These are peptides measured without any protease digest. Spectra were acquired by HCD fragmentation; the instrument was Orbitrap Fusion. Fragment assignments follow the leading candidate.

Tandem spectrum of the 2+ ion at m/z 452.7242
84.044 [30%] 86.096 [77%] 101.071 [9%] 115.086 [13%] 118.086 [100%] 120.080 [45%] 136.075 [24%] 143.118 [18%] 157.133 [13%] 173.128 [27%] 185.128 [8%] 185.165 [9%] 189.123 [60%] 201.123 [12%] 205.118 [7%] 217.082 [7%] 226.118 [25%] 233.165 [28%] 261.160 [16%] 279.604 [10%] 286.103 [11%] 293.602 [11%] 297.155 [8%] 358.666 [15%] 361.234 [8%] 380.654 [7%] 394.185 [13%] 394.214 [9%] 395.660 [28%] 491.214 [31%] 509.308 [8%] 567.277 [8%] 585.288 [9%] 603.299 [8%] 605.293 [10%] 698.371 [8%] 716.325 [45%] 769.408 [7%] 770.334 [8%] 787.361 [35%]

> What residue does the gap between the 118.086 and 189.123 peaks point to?
The interval measures 71.037 and matches alanine (A), residue mass 71.037.

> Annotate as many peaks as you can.
ion	m/z
Q-NH3 immonium	84.044
L/I immonium	86.096
Q immonium	101.071
y1	118.086
F immonium	120.080
y2	189.123
int. PQ	226.118
a2	233.165
b2	261.160
int. PQA	297.155
b4	491.214
b6	716.325
b7-NH3	770.334
b7	787.361

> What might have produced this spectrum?
* FLDDPQAV (95%)

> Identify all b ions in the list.
b2, b4, b6 and b7.